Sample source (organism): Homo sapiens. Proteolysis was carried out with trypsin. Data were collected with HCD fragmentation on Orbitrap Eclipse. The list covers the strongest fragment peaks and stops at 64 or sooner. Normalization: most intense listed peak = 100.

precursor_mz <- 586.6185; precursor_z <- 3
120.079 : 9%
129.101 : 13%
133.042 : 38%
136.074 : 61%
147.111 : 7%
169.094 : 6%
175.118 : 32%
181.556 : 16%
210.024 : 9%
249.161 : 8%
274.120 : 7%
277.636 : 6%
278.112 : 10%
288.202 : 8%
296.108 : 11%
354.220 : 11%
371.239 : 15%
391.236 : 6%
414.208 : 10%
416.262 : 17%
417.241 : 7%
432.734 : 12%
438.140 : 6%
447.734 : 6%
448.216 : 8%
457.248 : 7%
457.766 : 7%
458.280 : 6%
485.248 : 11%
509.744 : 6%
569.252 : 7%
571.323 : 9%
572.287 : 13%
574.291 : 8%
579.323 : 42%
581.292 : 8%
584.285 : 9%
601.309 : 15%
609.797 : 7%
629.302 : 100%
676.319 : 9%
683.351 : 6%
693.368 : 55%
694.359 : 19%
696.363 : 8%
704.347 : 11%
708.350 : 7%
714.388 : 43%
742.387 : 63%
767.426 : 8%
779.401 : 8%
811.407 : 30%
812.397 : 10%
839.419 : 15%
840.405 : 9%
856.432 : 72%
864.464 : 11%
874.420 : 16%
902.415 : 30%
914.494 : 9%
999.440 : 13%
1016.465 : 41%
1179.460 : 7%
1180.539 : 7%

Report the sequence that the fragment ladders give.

In neutral form, the 3+ precursor at m/z 586.6185 has a mass of 1756.834 Da.

With water plus a proton (19.018) as the starting point, the y ladder from the C-terminus reads:
y1 175.118: +156.100 = R
y2 288.202: +113.084 = L/I
y3 416.262: +128.060 = Q
y4 579.323: +163.061 = Y
y5 693.368: +114.045 = N
y6 856.432: +163.064 = Y
y7 1016.465: +160.033 = C(+57.02)
Whole peptide (MH+) minus the last y ion: 741.38 = a gap (residues unknown)

The b-ion series, read from the N-terminus, with a start of 1.007 (one proton):
b? 414.208: +413.201 = a gap (residues unknown)
b? 485.248: +71.040 = A
b? 572.287: +87.039 = S
b? 629.302: +57.015 = G
b? 742.387: +113.085 = L/I
b? 902.415: +160.028 = C(+57.02)

The steps fix <gap 413.201>ASGLC[Carbamidomethyl]YNYQLR, where a mass stands for residues that they leave open. Each L may be isoleucine.

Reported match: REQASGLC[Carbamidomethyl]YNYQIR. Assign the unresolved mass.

413.201: REQ, 413.202 by calculation
The whole peptide comes to 1756.832 Da, against 1756.834 measured.

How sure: very strong, 99%
Marked peaks: 175.12 y1; 288.20 y2; 416.26 y3; 579.32 y4; 693.37 y5; 856.43 y6; 1016.47 y7; 414.21 b3; 485.25 b4; 572.29 b5; 629.30 b6; 742.39 b7; 902.42 b8; 839.42 y6-NH3; 999.44 y7-NH3; 277.64 b5-H2O^2; 601.31 a6; 714.39 a7; 874.42 a8; 274.12 LC[Carbamidomethyl] internal; 278.11 YN internal; 133.04 imm. C(cam); 136.07 imm. Y